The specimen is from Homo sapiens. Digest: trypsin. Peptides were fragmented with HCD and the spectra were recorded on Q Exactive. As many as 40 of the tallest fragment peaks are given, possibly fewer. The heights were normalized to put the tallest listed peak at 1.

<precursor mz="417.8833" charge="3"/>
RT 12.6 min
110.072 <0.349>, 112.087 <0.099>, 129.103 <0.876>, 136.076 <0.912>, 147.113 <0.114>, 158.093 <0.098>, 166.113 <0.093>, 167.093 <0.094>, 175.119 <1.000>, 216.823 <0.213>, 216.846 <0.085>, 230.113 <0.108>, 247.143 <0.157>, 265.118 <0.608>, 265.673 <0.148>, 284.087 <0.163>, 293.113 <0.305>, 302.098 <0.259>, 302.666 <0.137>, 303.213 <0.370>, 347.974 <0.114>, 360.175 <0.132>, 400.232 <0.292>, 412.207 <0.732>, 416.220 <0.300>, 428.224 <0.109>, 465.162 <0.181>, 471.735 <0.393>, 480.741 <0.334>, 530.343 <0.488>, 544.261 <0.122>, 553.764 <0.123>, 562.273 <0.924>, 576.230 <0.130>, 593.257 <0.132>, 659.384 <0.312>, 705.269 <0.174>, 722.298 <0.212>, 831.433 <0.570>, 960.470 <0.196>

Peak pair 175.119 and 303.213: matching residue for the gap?
gap=128.094; residue=lysine (K); residue mass=128.095

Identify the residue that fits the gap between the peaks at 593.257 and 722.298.
Gap 129.041: glutamate (E), residue mass 129.043.

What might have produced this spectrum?
KYED[Carbamidomethyl]EINKR (prob. 0.90)

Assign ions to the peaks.
175.12: y1
303.21: y2
530.34: y4
265.67: y4++
659.38: y5
831.43: y6
416.22: y6++
960.47: y7
480.74: y7++
562.27: y8++
593.26: b4
722.30: b5
158.09: y1-NH3
400.23: y3-NH3
471.74: y7-H2O++
553.76: y8-NH3++
576.23: b4-NH3
705.27: b5-NH3
412.21: parent-NH3+++
265.12: internal-YE-CO
284.09: internal-ED[Carbamidomethyl]-H2O
293.11: internal-YE
302.10: internal-ED[Carbamidomethyl]
465.16: internal-YED[Carbamidomethyl]
112.09: R-NH3 immonium
136.08: Y immonium

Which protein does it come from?
Keratin, type II cytoskeletal 5 (KRT5, P13647), residues 257 to 265; it is shared, with other genes numbering 9.

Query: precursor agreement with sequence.
The calculated m/z comes out at 417.8824, for an error of +2.0 ppm.

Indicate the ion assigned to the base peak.
At m/z 175.119 the ion is y1, which denotes the last residue (R), charge 1+.

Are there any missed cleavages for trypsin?
Missed sites: 2, after K1 and K8.